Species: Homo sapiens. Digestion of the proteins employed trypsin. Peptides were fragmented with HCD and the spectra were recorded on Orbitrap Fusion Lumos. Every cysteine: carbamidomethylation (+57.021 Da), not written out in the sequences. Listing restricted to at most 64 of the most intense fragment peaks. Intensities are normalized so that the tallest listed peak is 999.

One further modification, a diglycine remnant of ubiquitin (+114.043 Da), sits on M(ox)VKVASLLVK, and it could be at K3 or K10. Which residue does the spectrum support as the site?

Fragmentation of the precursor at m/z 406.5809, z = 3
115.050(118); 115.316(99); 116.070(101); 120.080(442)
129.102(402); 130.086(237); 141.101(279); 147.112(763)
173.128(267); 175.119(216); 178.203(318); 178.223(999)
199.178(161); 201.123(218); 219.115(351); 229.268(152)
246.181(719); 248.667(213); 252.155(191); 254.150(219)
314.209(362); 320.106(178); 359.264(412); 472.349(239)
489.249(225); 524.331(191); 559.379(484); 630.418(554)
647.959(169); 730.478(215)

y(1) at 147.112, y(2) at 246.181 and y(6) at 630.418 can be explained by K3 but not by K10. The answer is K3, corresponding to M(ox)VK(gg)VASLLVK.

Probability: 99%
Peak assignments: 129.10: y(1)-H2O | 130.09: y(1)-NH3 | 147.11: y(1) | 173.13: SL-CO internal | 201.12: SL internal | 219.12: a(2) | 246.18: y(2) | 314.21: SLL internal | 359.26: y(3) | 472.35: y(4) | 489.25: b(3) | 559.38: y(5) | 630.42: y(6)